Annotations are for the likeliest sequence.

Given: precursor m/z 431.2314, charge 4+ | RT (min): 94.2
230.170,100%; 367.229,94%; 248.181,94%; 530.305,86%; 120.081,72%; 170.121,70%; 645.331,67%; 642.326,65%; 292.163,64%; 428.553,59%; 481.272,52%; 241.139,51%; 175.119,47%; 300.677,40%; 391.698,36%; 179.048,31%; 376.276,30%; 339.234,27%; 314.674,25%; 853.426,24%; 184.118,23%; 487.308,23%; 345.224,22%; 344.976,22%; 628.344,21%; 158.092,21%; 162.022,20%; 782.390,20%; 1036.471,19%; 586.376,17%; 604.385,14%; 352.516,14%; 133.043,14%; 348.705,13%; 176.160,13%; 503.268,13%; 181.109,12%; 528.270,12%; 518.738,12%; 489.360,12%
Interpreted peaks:
y1: 175.12
y3: 345.22
y5: 530.31
y6: 645.33
y7: 782.39
y7^2+: 391.70
y8: 853.43
b1: 367.23
b1^2+: 184.12
b2: 481.27
b2^2+: 241.14
b3: 628.34
b3^2+: 314.67
y1-NH3: 158.09
a1: 339.23
immonium F: 120.08
intact tag: 230.17
Sequence: [TMT6plex]-HNFLQAHN[Deamidated]GQGLR (high, 99%)
PTMs: a TMT 6/10/11-plex tag on the N-terminus and deamidation on N8
Theoretical neutral mass: 1720.8960 Da
Explained intensity: 54%
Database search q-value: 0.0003
Protein: Tyrosine-protein phosphatase non-receptor type 23 (PTPN23, Q9H3S7)
Species: Homo sapiens

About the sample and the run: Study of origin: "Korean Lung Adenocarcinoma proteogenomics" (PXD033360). Species of origin: Homo sapiens. The sample: material: lung tissue; clinical group: never-smoker lung adenocarcinoma without EGFR or ALK alteration; extract: tryptic peptides, high-pH reversed-phase fraction, global proteome; fraction: 21. The digesting enzyme was trypsin. Spectra were recorded on Q Exactive using HCD fragmentation.